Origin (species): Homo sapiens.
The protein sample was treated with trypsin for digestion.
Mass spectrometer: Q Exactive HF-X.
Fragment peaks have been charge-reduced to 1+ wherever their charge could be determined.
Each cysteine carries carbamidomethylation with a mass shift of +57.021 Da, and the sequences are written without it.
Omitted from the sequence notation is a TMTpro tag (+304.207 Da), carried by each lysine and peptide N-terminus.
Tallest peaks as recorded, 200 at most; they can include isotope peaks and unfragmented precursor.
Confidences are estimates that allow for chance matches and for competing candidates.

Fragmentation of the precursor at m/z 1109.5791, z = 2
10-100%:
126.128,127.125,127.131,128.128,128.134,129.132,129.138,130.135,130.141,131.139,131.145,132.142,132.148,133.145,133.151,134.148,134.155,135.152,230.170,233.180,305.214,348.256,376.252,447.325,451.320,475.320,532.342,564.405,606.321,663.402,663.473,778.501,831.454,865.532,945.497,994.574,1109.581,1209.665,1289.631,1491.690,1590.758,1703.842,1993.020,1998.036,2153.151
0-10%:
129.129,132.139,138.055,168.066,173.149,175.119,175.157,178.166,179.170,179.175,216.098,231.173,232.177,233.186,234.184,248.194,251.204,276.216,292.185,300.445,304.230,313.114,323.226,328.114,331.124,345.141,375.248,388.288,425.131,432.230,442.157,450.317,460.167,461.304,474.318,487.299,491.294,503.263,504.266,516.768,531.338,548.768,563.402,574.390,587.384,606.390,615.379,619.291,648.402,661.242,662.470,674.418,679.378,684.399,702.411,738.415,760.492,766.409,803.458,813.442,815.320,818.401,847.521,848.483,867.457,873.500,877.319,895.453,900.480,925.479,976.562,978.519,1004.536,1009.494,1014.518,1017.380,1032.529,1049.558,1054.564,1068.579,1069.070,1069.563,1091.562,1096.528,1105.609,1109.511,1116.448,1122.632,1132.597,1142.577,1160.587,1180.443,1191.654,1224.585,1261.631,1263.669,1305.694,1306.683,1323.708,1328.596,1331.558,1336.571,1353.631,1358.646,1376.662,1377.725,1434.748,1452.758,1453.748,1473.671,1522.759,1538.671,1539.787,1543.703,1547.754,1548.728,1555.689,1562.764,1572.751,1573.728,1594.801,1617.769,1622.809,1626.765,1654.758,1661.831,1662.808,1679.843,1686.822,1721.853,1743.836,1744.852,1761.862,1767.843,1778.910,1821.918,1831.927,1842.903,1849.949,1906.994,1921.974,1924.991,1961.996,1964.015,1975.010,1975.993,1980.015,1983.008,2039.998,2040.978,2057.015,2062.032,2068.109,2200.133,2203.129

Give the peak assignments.
126.128	reporter ion
127.125	reporter ion
127.131	reporter ion
128.128	reporter ion
128.134	reporter ion
129.129	reporter ion
129.132	reporter ion
129.138	reporter ion
130.135	reporter ion
130.141	reporter ion
131.139	reporter ion
131.145	reporter ion
132.139	reporter ion
132.142	reporter ion
132.148	reporter ion
133.145	reporter ion
133.151	reporter ion
134.148	reporter ion
134.155	reporter ion
135.152	reporter ion
216.098	internal SQ
305.214	tag ion
313.114	internal SEN-H2O
331.124	internal SEN
345.141	internal SQE
348.256	a(1)
376.252	b(1)
447.325	a(2)
451.320	y(1)
460.167	internal QESD
475.320	b(2)
532.342	b(3)
564.405	y(2)
615.379	b(4)-CH4SO
663.473	y(3)
679.378	b(4)
702.411	b(5)-CH4SO
738.415	a(5)
760.492	y(4)-H2O
766.409	b(5)
778.501	y(4)
831.454	b(6)-CH4SO
847.521	y(5)-H2O
865.532	y(5)
867.457	a(6)
895.453	b(6)
945.497	b(7)-CH4SO
976.562	y(6)-H2O
994.574	y(6)
1009.494	b(7)
1032.529	b(8)-CH4SO
1096.528	b(8)
1105.609	y(7)-NH3
1109.581	precursor++
1122.632	y(7)
1160.587	b(9)-CH4SO
1191.654	y(8)-H2O
1209.665	y(8)
1224.585	b(9)
1289.631	b(10)-CH4SO
1305.694	y(9)-H2O
1306.683	y(9)-NH3
1323.708	y(9)
1353.631	b(10)
1376.662	b(11)-CH4SO
1434.748	y(10)-H2O
1452.758	y(10)
1491.690	b(12)-CH4SO
1522.759	y(11)-NH3
1538.671	b(12)-NH3
1539.787	y(11)
1555.689	b(12)
1590.758	b(13)-CH4SO
1626.765	a(13)
1654.758	b(13)
1679.843	y(13)-CH4SO
1686.822	y(12)
1703.842	b(14)-CH4SO
1743.836	y(13)
1744.852	y(13) 13C
1767.843	b(14)
1778.910	y(14)-CH4SO
1842.903	y(14)

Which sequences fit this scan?
  AVGM(+15.99)SENSQESDVIK [very high, 99%]

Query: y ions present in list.
y1, y2, y3, y4, y5, y6, y7, y8, y9, y10, y11, y12, y13 and y14.

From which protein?
Myomesin-2 (MYOM2, P54296), residues 689 to 703.